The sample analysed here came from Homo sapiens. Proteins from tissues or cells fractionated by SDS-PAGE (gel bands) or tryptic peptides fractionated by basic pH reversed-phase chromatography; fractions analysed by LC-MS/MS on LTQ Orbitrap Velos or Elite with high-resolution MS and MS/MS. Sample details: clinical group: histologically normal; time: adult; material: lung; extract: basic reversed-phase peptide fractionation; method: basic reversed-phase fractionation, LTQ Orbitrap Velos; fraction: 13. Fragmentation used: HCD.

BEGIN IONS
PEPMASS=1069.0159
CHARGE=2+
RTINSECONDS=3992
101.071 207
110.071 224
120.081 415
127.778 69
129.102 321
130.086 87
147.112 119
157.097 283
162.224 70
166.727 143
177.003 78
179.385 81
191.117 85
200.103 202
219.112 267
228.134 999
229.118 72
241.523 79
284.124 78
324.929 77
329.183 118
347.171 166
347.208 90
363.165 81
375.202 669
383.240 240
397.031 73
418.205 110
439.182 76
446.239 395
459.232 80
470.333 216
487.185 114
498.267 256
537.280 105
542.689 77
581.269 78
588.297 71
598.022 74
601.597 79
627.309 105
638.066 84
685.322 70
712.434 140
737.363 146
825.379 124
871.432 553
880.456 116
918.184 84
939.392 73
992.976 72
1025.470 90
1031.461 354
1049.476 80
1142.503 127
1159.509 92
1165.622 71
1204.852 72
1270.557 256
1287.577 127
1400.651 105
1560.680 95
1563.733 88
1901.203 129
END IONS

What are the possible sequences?
[Carbamyl]-IAFAQYLQQC[Carbamidomethyl]PFEDHVK (0.99)

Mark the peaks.
101.071 [Imm-Q]; 110.071 [Imm-H]; 120.081 [Imm-F]; 129.102 [a1]; 130.086 [y1-NH3]; 147.112 [y1]; 157.097 [b1]; 191.117 [int(AF-CO)]; 200.103 [int(AQ)]; 219.112 [int(AF)]; 228.134 [b2]; 347.171 [int(FAQ)]; 347.208 [a3]; 363.165 [int(AQY)]; 375.202 [b3]; 383.240 [y3]; 418.205 [int(AFAQ)]; 446.239 [b4]; 498.267 [y4]; 627.309 [y5]; 737.363 [b6]; 871.432 [y7]; 1031.461 [y8]; 1142.503 [y9-NH3]; 1159.509 [y9]; 1270.557 [y10-NH3]; 1287.577 [y10]; 1400.651 [y11]; 1563.733 [y12]